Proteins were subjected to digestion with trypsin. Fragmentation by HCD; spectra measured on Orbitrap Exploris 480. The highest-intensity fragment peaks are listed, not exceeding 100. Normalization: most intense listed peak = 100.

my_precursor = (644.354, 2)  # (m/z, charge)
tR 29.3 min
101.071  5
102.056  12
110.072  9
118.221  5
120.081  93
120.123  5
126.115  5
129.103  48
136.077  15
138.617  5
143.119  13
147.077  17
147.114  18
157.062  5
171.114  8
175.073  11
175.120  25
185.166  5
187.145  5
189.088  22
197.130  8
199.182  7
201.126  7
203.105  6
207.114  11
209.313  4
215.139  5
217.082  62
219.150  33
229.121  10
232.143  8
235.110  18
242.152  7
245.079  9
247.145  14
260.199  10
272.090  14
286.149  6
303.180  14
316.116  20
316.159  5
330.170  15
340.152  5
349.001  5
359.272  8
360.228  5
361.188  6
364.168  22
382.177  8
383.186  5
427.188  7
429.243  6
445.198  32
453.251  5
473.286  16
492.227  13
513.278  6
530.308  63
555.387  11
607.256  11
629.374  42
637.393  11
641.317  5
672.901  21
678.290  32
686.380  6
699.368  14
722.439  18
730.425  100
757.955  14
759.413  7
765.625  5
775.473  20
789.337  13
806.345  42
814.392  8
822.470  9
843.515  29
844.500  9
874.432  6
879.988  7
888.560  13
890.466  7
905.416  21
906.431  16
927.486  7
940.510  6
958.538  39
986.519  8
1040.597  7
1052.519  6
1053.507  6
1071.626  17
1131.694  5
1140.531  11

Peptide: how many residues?
Number of residues: 13.

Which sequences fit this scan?
SELDITVGGIGAR [99%]

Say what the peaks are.
102.06 is imm. E; 175.12 is y1+; 189.09 is a2+; 217.08 is b2+; 242.15 is internal-IGA; 286.15 is y3-NH3+; 303.18 is y3+; 330.17 is b3+; 427.19 is b4-H2O+; 445.20 is b4+; 473.29 is y5+; 513.28 is y6-NH3+; 530.31 is y6+; 629.37 is y7+; 641.32 is b6-H2O+; 730.43 is y8+; 843.52 is y9+; 958.54 is y10+; 1071.63 is y11+
Another precursor seems to contribute: FSFVQADMADR/2 at m/z 643.80, with 235.11 is b2+; 361.19 is y3+; 382.18 is b3+; 492.23 is y4+; 607.26 is y5+; 678.29 is y6+; 905.42 is y8+